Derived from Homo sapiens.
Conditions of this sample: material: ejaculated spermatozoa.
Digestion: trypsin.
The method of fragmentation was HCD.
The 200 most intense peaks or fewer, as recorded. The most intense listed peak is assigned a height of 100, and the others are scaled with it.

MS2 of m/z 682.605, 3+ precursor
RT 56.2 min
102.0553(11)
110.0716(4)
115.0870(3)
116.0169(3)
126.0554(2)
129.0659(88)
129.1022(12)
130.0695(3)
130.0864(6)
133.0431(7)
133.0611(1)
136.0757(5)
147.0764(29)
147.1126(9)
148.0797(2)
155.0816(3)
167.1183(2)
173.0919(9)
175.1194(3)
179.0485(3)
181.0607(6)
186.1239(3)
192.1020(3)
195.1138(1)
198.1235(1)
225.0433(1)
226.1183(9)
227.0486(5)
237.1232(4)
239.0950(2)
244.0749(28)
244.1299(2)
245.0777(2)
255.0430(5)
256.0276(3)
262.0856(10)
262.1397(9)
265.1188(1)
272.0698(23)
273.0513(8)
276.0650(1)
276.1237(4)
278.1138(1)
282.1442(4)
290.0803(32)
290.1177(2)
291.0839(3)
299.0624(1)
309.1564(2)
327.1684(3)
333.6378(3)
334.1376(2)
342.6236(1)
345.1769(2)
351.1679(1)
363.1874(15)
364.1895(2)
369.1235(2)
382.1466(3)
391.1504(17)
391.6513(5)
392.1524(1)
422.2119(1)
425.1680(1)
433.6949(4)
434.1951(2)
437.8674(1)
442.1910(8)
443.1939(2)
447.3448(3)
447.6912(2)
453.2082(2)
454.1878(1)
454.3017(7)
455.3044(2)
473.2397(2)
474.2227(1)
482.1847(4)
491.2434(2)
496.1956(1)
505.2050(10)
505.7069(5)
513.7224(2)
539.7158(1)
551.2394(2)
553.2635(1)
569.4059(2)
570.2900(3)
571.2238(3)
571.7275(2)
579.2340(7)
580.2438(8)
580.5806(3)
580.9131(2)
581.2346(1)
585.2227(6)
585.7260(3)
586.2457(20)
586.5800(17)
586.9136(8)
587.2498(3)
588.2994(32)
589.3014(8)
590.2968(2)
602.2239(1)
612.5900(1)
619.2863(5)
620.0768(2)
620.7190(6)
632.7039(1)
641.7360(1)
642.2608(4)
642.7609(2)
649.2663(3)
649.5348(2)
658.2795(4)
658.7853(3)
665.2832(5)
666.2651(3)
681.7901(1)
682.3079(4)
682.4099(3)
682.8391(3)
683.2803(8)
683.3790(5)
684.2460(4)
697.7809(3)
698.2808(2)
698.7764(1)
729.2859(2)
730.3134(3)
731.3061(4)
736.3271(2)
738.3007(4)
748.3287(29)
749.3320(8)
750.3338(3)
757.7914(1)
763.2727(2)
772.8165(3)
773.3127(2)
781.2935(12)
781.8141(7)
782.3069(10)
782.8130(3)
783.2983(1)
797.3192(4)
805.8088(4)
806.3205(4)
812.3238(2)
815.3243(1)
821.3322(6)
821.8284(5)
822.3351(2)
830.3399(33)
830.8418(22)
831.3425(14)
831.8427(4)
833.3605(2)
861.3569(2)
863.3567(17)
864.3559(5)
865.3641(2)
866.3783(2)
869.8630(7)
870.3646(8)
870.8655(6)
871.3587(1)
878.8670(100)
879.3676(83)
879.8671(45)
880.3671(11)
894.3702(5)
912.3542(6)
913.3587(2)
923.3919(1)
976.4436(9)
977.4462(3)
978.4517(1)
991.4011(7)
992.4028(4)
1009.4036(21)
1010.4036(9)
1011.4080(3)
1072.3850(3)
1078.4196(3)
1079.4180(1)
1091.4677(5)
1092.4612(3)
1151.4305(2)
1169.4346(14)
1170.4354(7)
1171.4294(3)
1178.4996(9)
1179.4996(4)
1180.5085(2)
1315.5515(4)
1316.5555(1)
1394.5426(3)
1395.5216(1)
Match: EC(+57.02)PPSC(+57.02)HSDIDC(+57.02)PQTDK
How sure: 99%
PTMs: carbamidomethylation on C2, carbamidomethylation on C6 and carbamidomethylation on C12
Explained intensity: 59%
Bond coverage: 15 of 16
Taxon: Homo sapiens
Precursor neutral mass: 2044.793 Da
Matched peaks: 878.8670 (y15++); 879.3676 (y15++ 13C); 879.8671 (y15++ 13C2); 830.3399 (y14++); 290.0803 (b2); 588.2994 (y5); 748.3287 (y6); 272.0698 (b2-H2O); 830.8418 (y14++ 13C); 586.2457 (y15+++); 586.5800 (y15+++ 13C); 863.3567 (y7); 363.1874 (y3); 831.3425 (y14++ 13C2); 129.1022 (y1-H2O); 880.3671 (y15++ 13C3); 102.0553 (a1); 262.0856 (a2); 1178.4996 (y10); 976.4436 (y8); 173.0919 (y3-H2O++); 147.1126 (y1); 226.1183 (internal-PQ); 262.1397 (y2); 586.9136 (y15+++ 13C2); 589.3014 (y5 13C); 749.3320 (y6 13C); 442.1910 (internal-PQTD); 870.3646 (y15-H2O++ 13C); 869.8630 (y15-H2O++); 133.0431 (immonium C(cam)); 579.2340 (internal-PPSC(+57.02)H); 781.8141 (y13++); 821.3322 (y14-H2O++); 130.0864 (y1-NH3); 870.8655 (y15-H2O++ 13C2); 864.3559 (y7 13C); 1091.4677 (y9); 821.8284 (y14-H2O++ 13C); 237.1232 (y4-H2O++); 1179.4996 (y10 13C); 658.2795 (y11++); 831.8427 (y14++ 13C3); 1315.5515 (y11); 482.1847 (internal-PSC(+57.02)H); 731.3061 (y6-NH3); 110.0716 (immonium H); 282.1442 (internal-PPS); 738.3007 (y12++); 666.2651 (internal-PPSC(+57.02)HS); 327.1684 (internal-PQT); 730.3134 (y6-H2O); 570.2900 (y5-H2O); 571.2238 (b5); 291.0839 (b2 13C); 977.4462 (y8 13C); 658.7853 (y11++ 13C); 750.3338 (y6 13C2); 587.2498 (y15+++ 13C3); 772.8165 (y13-H2O++); 364.1895 (y3 13C); 773.3127 (y13-H2O++ 13C); 244.1299 (y2-H2O); 167.1183 (internal-PP-CO); 822.3351 (y14-H2O++ 13C2); 1180.5085 (y10 13C2); 369.1235 (b3-H2O); 865.3641 (y7 13C2); 309.1564 (internal-PQT-H2O); 443.1939 (internal-PQTD 13C); 729.2859 (y12-H2O++); 453.2082 (internal-HSDI); 345.1769 (y3-H2O); 473.2397 (y4-H2O); 491.2434 (y4); 195.1138 (internal-PP); 581.2346 (y10-NH3++); 474.2227 (y4-NH3); 1316.5555 (y11 13C); 978.4517 (y8 13C2); 276.0650 (internal-DC(+57.02)); 198.1235 (internal-PQ-CO)